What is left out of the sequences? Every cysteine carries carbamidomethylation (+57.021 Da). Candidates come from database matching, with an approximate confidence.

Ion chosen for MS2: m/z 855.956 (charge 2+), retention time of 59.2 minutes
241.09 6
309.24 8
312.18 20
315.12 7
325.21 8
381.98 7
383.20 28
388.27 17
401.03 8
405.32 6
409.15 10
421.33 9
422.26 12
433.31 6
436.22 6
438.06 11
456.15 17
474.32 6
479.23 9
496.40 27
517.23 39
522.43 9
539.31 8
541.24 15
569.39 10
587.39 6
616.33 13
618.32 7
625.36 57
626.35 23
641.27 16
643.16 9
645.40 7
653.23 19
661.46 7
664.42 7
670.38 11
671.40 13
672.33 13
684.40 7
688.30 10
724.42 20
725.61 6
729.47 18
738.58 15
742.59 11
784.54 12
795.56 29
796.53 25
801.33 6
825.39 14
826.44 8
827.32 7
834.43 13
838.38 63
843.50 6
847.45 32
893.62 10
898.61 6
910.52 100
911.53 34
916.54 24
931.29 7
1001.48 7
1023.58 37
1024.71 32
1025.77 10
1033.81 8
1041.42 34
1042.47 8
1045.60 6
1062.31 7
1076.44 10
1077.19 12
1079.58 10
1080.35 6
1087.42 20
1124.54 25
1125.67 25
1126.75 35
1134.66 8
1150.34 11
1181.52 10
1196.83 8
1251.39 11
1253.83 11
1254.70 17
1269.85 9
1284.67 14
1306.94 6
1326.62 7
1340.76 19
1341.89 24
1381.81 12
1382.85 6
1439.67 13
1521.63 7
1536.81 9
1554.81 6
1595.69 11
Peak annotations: 312.18 -> y2 +HR | 383.20 -> y3 +A | 496.40 -> y4 +L | 625.36 -> y5 +E | 724.42 -> y6 +V | 795.56 -> y7 +A | 910.52 -> y8 +D | 1023.58 -> y9 +I | 1124.54 -> y10 +T | 1340.76 -> y12 +SE | 587.39 -> b6 | 688.30 -> b7 +T | 801.33 -> b8 +I | 916.54 -> b9 +D | 1536.81 -> b15 | 618.32 -> y11-H2O++ | 241.09 -> b3-NH3 | 569.39 -> b6-H2O | 670.38 -> b7-H2O | 898.61 -> b9-H2O | 1381.81 -> b14-H2O | 626.35 -> y5 13C | 725.61 -> y6 13C | 911.53 -> y8 13C | 1382.85 -> b14-H2O 13C
Top hit: IGSLSETIDAVELAHR
Estimated probability: 99%
Also possible: none
Modifications: none
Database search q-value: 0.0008
Source protein: Enolase (eno, U1F899)
Order not shown by the fragments: I1-L4, S5-E6

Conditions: Sample origin: Cutibacterium granulosum DSM 20700. Proteins were cut into peptides with trypsin. Note that the data were acquired on Orbitrap Fusion Lumos with CID fragmentation. Expect fragment mass errors of up to 0.5 m/z.